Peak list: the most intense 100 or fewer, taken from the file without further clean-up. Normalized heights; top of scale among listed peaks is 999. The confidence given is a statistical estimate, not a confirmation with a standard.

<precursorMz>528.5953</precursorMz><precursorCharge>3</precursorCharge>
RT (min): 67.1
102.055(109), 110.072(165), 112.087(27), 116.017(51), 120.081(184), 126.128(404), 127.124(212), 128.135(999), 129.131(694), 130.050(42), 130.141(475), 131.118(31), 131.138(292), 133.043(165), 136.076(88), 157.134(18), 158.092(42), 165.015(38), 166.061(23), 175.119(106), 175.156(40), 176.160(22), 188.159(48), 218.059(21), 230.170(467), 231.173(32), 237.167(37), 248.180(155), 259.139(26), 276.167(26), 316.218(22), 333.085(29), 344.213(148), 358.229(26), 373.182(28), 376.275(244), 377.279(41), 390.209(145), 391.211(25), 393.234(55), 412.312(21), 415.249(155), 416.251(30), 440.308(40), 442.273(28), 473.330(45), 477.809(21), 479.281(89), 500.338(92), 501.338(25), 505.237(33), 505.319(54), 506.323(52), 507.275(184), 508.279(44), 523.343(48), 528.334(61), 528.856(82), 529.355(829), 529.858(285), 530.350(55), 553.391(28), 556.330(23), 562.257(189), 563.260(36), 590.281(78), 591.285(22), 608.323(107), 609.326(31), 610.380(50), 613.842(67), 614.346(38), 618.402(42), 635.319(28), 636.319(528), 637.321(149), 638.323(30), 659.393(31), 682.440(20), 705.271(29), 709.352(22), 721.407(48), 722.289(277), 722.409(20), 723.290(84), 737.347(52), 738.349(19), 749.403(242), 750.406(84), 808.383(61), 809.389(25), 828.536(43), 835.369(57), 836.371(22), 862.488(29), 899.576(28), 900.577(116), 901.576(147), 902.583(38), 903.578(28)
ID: [+229.1629]-NYELLC[+57.0215]GDNTR
Certainty: high, 99%
Next best: none found
PTMs: a TMT 6/10/11-plex tag on the N-terminus and carbamidomethylation on C6 | Calculated mass: 1582.7612 Da | Precursor error: +1.8 ppm | Cleavages seen: 10 of 10 | Protein match: Serotransferrin (TF, Q29443) | Protein's organism: Bos taurus | Observed mass: 1582.764 Da | Order not shown by the fragments: none
Ion assignments: 102.055 = immonium E, 112.087 = immonium R-NH3, 126.128 = tag reporter, 127.124 = tag reporter, 128.135 = tag reporter, 129.131 = tag reporter, 130.141 = tag reporter, 131.138 = tag reporter, 133.043 = immonium C(cam), 136.076 = immonium Y, 158.092 = y1-NH3, 175.119 = y1, 230.170 = tag ion, 231.173 = tag ion iso1, 259.139 = y2-NH3, 276.167 = y2, 316.218 = a1, 333.085 = C[+57.0215]GD internal, 344.213 = b1, 373.182 = y3-NH3, 390.209 = y3, 391.211 = y3 iso1, 479.281 = a2, 505.237 = y4, 507.275 = b2, 508.279 = b2 iso1, 562.257 = y5, 563.260 = y5 iso1, 608.323 = a3, 609.326 = a3 iso1, 636.319 = b3, 637.321 = b3 iso1, 638.323 = b3 iso2, 721.407 = a4, 722.289 = y6, 722.409 = a4 iso1, 723.290 = y6 iso1, 749.403 = b4, 750.406 = b4 iso1, 835.369 = y7, 836.371 = y7 iso1, 862.488 = b5

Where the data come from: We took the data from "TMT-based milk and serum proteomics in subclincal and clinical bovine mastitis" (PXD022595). The sample originates from Bos taurus. BCA protein assay; 35 µg protein reduced (DTT), alkylated (IAA), acetone-precipitated, trypsin-digested; TMT sixplex labelling with pooled internal standard; DDA LC-MS/MS on Q Exactive. The sample: material: serum. Cleavage enzyme: trypsin. For these measurements the instrument was Q Exactive.